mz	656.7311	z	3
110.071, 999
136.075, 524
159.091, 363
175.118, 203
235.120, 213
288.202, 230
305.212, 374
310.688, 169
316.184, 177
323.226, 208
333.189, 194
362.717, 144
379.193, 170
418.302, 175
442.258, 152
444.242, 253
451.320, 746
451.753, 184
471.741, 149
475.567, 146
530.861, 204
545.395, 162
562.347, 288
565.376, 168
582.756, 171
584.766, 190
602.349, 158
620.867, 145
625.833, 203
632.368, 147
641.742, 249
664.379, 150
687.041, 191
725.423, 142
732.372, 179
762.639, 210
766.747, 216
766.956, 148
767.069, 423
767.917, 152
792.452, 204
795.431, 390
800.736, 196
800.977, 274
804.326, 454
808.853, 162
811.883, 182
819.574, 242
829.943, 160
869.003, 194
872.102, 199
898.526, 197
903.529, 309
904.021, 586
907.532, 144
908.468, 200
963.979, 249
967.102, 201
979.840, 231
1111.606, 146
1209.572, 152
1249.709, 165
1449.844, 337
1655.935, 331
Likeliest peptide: [+304.2071]-TIMEEQLVLK[+304.2071]R (probable)
Mods: a TMTpro tag on the N-terminus and a TMTpro tag on K10
Theoretical neutral mass: 1967.1735 Da
Cleavages seen: 4 of 10
Protein: Complex I assembly factor ACAD9, mitochondrial (ACAD9, Q9H845)
Position in protein: 522-532
Protein's organism: Homo sapiens
Residues whose order the peaks leave open: T1-I2, M3-E5, Q6-L7, V8-K10
Ion assignments:
175.12 → y1
819.57 → y4
530.86 → y6^2+
1449.84 → y9
725.42 → y9^2+
908.47 → b5
632.37 → b3-H2O
305.21 → tag ion

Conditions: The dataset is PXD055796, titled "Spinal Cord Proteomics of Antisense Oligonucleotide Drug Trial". Organism: Homo sapiens. Recorded for this sample: run type: fraction series; material: spinal cord tissue; extract: high-pH reversed-phase peptide fraction; fraction: 05. Peptides were produced with trypsin as the protease. The spectra come from Orbitrap Astral, and fragmentation was by HCD.